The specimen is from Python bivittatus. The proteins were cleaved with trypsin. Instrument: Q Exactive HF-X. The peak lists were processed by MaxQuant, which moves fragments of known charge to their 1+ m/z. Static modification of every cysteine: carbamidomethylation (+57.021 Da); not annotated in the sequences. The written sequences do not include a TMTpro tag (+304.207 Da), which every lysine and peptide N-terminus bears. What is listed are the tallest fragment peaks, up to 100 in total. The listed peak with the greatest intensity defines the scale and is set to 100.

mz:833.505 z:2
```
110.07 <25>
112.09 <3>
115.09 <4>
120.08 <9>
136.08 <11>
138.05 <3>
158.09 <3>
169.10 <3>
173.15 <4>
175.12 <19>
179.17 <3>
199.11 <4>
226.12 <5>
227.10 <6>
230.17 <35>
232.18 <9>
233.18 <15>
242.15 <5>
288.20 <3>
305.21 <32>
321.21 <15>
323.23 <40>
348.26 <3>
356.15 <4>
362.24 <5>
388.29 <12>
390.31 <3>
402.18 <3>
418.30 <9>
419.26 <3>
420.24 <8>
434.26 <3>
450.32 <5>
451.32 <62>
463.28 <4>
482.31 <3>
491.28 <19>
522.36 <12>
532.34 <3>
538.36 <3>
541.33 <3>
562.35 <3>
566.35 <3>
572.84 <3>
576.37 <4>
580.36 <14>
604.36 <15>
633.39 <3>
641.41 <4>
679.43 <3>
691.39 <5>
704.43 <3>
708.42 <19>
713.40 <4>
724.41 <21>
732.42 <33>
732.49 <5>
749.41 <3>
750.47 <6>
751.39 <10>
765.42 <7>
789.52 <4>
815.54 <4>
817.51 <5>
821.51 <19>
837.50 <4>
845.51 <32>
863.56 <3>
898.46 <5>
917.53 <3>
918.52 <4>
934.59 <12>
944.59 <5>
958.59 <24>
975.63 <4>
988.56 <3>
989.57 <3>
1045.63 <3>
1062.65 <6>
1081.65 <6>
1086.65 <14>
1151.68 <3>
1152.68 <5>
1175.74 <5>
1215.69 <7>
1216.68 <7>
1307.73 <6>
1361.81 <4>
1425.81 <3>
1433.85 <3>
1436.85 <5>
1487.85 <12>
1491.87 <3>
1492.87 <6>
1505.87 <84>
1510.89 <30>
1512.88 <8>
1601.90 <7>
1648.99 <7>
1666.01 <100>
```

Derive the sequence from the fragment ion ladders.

Converting the precursor at m/z 833.505 (2+) to neutral mass gives 1664.995 Da.

The y-ion series, read from the C-terminus, with a start of 19.018 (water plus a proton):
y1 451.32: +432.30 = K(+304.21)
y2 580.36: +129.04 = E
y3 708.42: +128.06 = Q
y4 821.51: +113.09 = L/I
y5 934.59: +113.08 = L/I
y6 1062.65: +128.06 = Q
y7 1175.74: +113.09 = L/I
What remains between the final y ion and the whole peptide (MH+)? 490.26 = a gap (could be A + D, or E + G, after taking off the terminal +304.21, in either order)

b ladder from the N-terminus, baseline proton = 1.007:
b1 362.24: +361.23 = G with the terminal +304.21
b2 491.28: +129.04 = E
b3 604.36: +113.08 = L/I
b4 732.42: +128.06 = Q
b5 845.51: +113.09 = L/I
b6 958.59: +113.08 = L/I
b7 1086.65: +128.06 = Q
b8 1215.69: +129.04 = E
Step from the last b ion to MH+ less water: 432.30 = K(+304.21)

The matching peptide is GEIQLLQEK; 1664.996 Da is its calculated mass. The steps do not tell L from I, so the letters chosen there are not shown by the ladders.

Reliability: near certain
Ion assignments: cleaved tag = 305.21, b1+ = 362.24, y1+ = 451.32, a2+ = 463.28, b2+ = 491.28, y2-H2O+ = 562.35, a3+ = 576.37, y2+ = 580.36, b3+ = 604.36, y3-NH3+ = 691.39, a4+ = 704.43, y3+ = 708.42, b4+ = 732.42, a5+ = 817.51, y4+ = 821.51, b5+ = 845.51, y5+ = 934.59, b6+ = 958.59, y6+ = 1062.65, b7+ = 1086.65, y7+ = 1175.74, b8+ = 1215.69, precursor+ = 1666.01